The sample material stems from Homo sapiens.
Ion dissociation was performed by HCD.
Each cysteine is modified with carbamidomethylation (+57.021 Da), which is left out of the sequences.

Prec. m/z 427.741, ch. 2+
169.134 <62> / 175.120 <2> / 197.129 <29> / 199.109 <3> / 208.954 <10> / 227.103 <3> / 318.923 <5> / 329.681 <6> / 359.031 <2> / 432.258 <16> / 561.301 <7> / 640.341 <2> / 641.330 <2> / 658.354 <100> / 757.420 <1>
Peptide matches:
1. PVPEGSIR (0.99)
Chemical formula: C37H63N11O12; Intensity explained: 93%; From protein: Glutathione S-transferase omega-1 (GSTO1, P78417); Residues: 18-25; Stretches of unproven order: G5-I7
Peak assignments: 169.13 is a_2; 175.12 is y_1; 197.13 is b_2; 199.11 is int PE-CO; 227.10 is int PE; 329.68 is y_6++; 432.26 is y_4; 561.30 is y_5; 640.34 is y_6-H2O; 641.33 is y_6-NH3; 658.35 is y_6; 757.42 is y_7